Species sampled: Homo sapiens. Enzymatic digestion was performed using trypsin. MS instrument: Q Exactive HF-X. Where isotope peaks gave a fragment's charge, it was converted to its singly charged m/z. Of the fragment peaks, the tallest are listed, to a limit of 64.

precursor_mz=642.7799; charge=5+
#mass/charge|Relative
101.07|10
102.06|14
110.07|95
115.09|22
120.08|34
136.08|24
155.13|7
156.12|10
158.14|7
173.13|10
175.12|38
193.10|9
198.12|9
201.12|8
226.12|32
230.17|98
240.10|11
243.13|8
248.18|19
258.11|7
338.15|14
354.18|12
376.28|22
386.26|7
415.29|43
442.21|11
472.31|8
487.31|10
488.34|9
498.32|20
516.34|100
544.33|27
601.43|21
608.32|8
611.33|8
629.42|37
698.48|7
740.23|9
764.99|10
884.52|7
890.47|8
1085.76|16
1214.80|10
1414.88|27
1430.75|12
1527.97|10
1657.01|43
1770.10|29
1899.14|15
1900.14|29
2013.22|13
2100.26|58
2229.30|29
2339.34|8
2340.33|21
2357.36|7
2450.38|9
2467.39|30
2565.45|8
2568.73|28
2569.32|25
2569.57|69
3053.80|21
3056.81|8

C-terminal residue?
Arginine, i.e. R.

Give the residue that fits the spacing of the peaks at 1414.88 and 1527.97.
The step is 113.09; leucine or isoleucine (L/I) has residue mass 113.08 and matches it.

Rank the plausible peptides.
- GK[TMT6plex]TLPQQESLEIELAEEK[TMT6plex]PVK[TMT6plex]R [secure]

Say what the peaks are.
  516.34 b3
  230.17 whole tag
  415.29 b2
  1657.01 y10
  175.12 y1
  629.42 b4
  2467.39 y17-NH3
  1900.14 y12 isotope
  1770.10 y11
  1414.88 y8
  2340.33 y16-NH3 isotope
  601.43 a4
  498.32 b3-H2O
  1085.76 y5
  1899.14 y12
  102.06 imm(E)
  354.18 int. PQQ
  1527.97 y9
  101.07 imm(Q)
  1214.80 y6
  488.34 a3
  2339.34 y16-NH3

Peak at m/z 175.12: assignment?
At m/z 175.12: y1, corresponding to the last residue (R), charge 1+.

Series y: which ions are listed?
y1, y5, y6, y8, y9, y10, y11 and y12.

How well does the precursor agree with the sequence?
Compared with the calculated m/z (642.7801), the error amounts to -0.3 ppm.